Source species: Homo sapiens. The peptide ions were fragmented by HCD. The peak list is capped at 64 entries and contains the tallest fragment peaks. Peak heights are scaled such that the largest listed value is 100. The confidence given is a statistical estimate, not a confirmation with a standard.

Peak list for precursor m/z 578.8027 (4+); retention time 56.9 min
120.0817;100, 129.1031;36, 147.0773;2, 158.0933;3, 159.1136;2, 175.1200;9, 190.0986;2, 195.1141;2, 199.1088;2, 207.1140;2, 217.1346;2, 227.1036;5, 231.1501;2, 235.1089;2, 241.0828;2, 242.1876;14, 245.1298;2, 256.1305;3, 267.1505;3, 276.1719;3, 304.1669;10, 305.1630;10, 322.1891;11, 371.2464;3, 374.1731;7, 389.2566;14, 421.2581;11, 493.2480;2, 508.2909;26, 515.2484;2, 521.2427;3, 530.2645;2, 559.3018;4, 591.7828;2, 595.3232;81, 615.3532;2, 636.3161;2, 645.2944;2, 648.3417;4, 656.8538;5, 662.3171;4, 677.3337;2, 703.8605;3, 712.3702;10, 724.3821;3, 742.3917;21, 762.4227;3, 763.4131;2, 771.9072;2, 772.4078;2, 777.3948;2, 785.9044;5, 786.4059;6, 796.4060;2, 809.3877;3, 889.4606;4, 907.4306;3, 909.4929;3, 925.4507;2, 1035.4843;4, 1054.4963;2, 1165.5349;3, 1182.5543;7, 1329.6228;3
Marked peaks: 175.1200 (y1+); 322.1891 (y2+); 421.2581 (y3+); 508.2909 (y4+); 595.3232 (y5+); 742.3917 (y6+); 889.4606 (y7+); 242.1876 (b2+); 389.2566 (b3+); 615.3532 (b5+); 762.4227 (b6+); 909.4929 (b7+); 648.3417 (b10++); 712.3702 (b11++); 785.9044 (b12++); 158.0933 (y1-NH3+); 305.1630 (y2-NH3+); 724.3821 (y6-H2O+); 371.2464 (b3-H2O+); 703.8605 (b11-NH3++); 777.3948 (b12-NH3++); 199.1088 (int(PE-CO)); 207.1140 (int(FS-CO)); 217.1346 (int(FP-CO)); 227.1036 (int(PE)); 235.1089 (int(FS)); 245.1298 (int(FP)); 276.1719 (int(KF)); 374.1731 (int(FPE)); 515.2484 (int(KEEQ)); 521.2427 (int(FPEF)); 120.0817 (Imm-F); 786.4059 (b12++ isotope)
Candidate peptides:
1) IKFPEFFKEEQFFSSVFR, 98%
Modified residues: none | Calculated monoisotopic mass: 2311.1677 Da | Precursor error: +6.0 ppm | Species: Homo sapiens | Observed mass: 2311.182 Da | Order not fixed by the main ion series: I1-K2, P4-E5, K8-E10